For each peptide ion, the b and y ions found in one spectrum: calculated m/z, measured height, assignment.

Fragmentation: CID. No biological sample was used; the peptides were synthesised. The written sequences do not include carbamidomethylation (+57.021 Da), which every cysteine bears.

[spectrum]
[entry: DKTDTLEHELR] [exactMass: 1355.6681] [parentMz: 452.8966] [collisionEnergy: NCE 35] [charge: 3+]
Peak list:
175.119|400(y1) 209.126|800(y3 2+) 244.129|800(b2)
277.656|2600(y4 2+) 281.129|100(b5 2+) 288.203|1899(y2)
337.671|100(b6 2+) 342.177|700(y5 2+) 345.177|500(b3)
398.719|500(y6 2+) 402.193|300(b7 2+) 417.246|1899(y3)
460.204|700(b4) 470.722|400(b8 2+) 506.757|1500(y8 2+)
535.243|1200(b9 2+) 554.305|4900(y4) 557.280|10000(y9 2+)
561.251|600(b5) 591.786|500(b10 2+) 621.328|300(y10 2+)
674.336|400(b6) 683.347|1801(y5) 796.431|200(y6)
803.378|300(b7) 897.479|100(y7)

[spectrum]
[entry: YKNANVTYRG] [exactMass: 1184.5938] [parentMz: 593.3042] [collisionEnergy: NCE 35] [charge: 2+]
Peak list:
292.166|1400(b2) 355.185|200(y6 2+) 395.204|500(y3)
396.206|100(b7 2+) 406.208|900(b3) 447.725|100(y8 2+)
477.246|600(b4) 496.251|2100(y4) 511.773|1899(y9 2+)
555.788|1000(b9 2+) 690.357|600(b6) 709.363|1500(y6)
780.400|2500(y7) 791.405|100(b7) 894.443|10000(y8)
954.468|100(b8)

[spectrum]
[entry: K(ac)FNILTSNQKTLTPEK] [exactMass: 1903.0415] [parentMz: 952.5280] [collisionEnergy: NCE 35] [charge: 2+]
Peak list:
318.181|1000(b2) 373.208|5200(y3) 432.224|2500(b3)
474.256|2100(y4) 544.790|100(b9 2+) 545.308|2800(b4)
573.312|100(y10 2+) 587.340|1100(y5) 608.838|200(b10 2+)
623.836|300(y11 2+) 658.392|1700(b5) 659.362|300(b11 2+)
680.378|200(y12 2+) 688.388|2300(y6) 715.904|200(b12 2+)
736.920|200(y13 2+) 759.440|700(b6) 766.428|500(b13 2+)
793.941|3101(y14 2+) 816.483|900(y7) 846.472|400(b7)
867.475|700(y15 2+) 879.475|300(b15 2+) 944.541|1400(y8)
960.515|200(b8) 1058.584|1801(y9) 1088.573|1000(b9)
1145.616|4299(y10) 1216.668|600(b10) 1246.664|10000(y11)
1317.716|1000(b11) 1359.748|8301(y12) 1430.800|3501(b12)
1472.832|1400(y13) 1531.848|8301(b13) 1586.875|1200(y14)
1757.943|100(b15)

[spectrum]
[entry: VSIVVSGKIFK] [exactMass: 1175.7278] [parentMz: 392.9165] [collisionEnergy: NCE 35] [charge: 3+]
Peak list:
187.108|2969(b2) 300.192|312(b3) 340.211|469(y6 2+)
399.260|156(b4) 439.279|6406(y8 2+) 495.821|8594(y9 2+)
539.337|10000(y10 2+) 592.382|312(y5) 679.414|625(y6)
778.482|781(y7)

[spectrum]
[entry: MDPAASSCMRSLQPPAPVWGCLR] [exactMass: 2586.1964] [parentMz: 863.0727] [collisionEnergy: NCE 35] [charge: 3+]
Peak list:
444.231|200(y7 2+) 486.202|300(b5) 505.255|200(y4)
528.276|200(y9 2+) 573.234|200(b6) 576.803|10000(y10 2+)
640.832|200(y11 2+) 654.281|300(b12 2+) 691.334|400(y5)
718.310|4099(b13 2+) 766.836|800(b14 2+) 790.403|100(y6)
815.363|200(b15 2+) 818.941|300(y14 2+) 820.296|200(b8)
850.881|800(b16 2+) 884.461|300(y15 2+) 887.456|1000(y7)
948.942|300(b18 2+) 951.337|200(b9) 958.493|100(y8)
964.476|400(y16 2+) 1007.992|700(y17 2+) 1041.982|100(b19 2+)
1051.508|1200(y18 2+) 1055.546|800(y9) 1087.027|200(y19 2+)
1107.438|100(b10) 1122.545|100(y20 2+) 1152.598|3401(y10)
1171.072|600(y21 2+) 1228.585|100(y22 2+) 1280.657|200(y11)
1307.554|400(b12) 1435.613|2300(b13)

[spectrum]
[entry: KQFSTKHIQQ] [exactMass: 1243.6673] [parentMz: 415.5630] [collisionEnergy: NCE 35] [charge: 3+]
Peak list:
147.076|2500(y1) 257.161|800(b2) 275.135|500(y2)
327.190|200(y5 2+) 360.706|400(b6 2+) 377.714|300(y6 2+)
388.219|400(y3) 404.229|10000(b3) 421.230|200(y7 2+)
429.235|400(b7 2+) 485.777|2500(b8 2+) 491.261|100(b4)
494.764|800(y8 2+) 525.278|300(y4) 549.806|7500(b9 2+)
558.793|3000(y9 2+) 592.309|200(b5) 970.547|100(b8)

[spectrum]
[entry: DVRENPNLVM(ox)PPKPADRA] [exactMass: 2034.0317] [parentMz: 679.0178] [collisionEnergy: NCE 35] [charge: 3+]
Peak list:
246.156|200(y2) 413.196|200(b7 2+) 426.240|1600(y8 2+)
469.738|900(b8 2+) 500.246|500(b4) 519.272|700(b9 2+)
529.273|600(y5) 592.790|800(b10 2+) 605.834|300(y11 2+)
614.289|400(b5) 641.316|2400(b11 2+) 657.368|10000(y6)
662.856|700(y12 2+) 711.342|300(b6) 754.421|400(y7)
768.404|300(y14 2+) 825.385|300(b7) 851.473|2200(y8)
895.449|600(b16 2+) 938.469|400(b8) 998.509|400(y9)
1037.537|400(b9) 1097.577|200(y10) 1184.573|600(b10)

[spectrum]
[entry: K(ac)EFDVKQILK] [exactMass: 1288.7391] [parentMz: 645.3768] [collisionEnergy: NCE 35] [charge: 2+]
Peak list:
260.197|1500(y2) 300.155|3101(b2) 315.221|200(y5 2+)
331.163|100(b5 2+) 364.755|200(y6 2+) 373.281|1100(y3)
395.211|600(b6 2+) 422.269|200(y7 2+) 447.224|2100(b3)
459.240|1200(b7 2+) 495.803|2000(y8 2+) 501.340|2600(y4)
515.782|1200(b8 2+) 560.324|1600(y9 2+) 562.251|3401(b4)
572.324|1500(b9 2+) 629.434|4500(y5) 661.319|2600(b5)
728.503|4500(y6) 789.414|1200(b6) 843.530|3000(y7)
917.473|1500(b7) 990.598|10000(y8) 1030.557|3301(b8)
1119.641|1100(y9) 1143.641|4700(b9)

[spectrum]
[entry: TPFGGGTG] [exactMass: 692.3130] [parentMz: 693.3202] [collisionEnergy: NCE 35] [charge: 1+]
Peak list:
291.130|526(y4) 346.176|7368(b3) 348.151|1578(y5)
403.198|4912(b4) 460.219|3333(b5) 495.220|8770(y6)
517.241|5088(b6) 592.273|6665(y7) 618.288|10000(b7)

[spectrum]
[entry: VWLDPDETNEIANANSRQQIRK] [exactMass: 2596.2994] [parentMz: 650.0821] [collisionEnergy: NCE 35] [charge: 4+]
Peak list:
286.155|900(b2) 399.239|100(b3) 514.266|200(b4)
550.818|100(y9 2+) 607.839|300(y10 2+) 643.358|300(y11 2+)
695.354|2900(y18 3+) 699.900|300(y12 2+) 733.696|2100(y19 3+)
764.421|100(y13 2+) 771.391|10000(y20 3+) 821.443|100(y14 2+)
833.418|900(y21 3+) 855.388|100(b7) 1042.528|100(y18 2+)
1199.521|100(b10)